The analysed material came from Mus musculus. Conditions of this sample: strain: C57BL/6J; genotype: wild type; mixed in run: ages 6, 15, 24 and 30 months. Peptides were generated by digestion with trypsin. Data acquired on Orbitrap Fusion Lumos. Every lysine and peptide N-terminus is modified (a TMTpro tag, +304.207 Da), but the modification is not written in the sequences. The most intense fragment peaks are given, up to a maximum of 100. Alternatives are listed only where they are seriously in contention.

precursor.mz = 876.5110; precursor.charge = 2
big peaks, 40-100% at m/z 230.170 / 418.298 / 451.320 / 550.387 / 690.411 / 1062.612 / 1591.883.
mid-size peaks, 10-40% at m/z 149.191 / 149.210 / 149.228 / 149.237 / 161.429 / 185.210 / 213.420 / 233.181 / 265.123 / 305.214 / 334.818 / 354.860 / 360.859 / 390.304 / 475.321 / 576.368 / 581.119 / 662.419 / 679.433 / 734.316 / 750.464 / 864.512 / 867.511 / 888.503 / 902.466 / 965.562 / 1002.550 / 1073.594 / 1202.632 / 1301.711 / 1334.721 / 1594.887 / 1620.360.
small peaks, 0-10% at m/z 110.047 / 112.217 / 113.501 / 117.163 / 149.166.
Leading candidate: LGTNPTNAEVK
Match confidence: confident
Molecular formula: C64[13C]14H132N16[15N]4O24; From protein: Myosin light chain 1/3, skeletal muscle isoform (Myl1, P05977); Protein's organism: Mus musculus; Measured neutral mass: 1751.007 Da; Peptide ends: one end was not made by the enzyme; Order not fixed by the main ion series: none
Assignments: cleaved tag at 305.21, a1+ at 390.30, b1+ at 418.30, y1+ at 451.32, b2+ at 475.32, y2+ at 550.39, b3+ at 576.37, a4+ at 662.42, y3+ at 679.43, b4+ at 690.41, y4+ at 750.46, y5+ at 864.51, prec-H2O++ at 867.51, b6+ at 888.50, y6+ at 965.56, b7+ at 1002.55, y7+ at 1062.61, b8+ at 1073.59, b9+ at 1202.63, b10+ at 1301.71, y10+ at 1334.72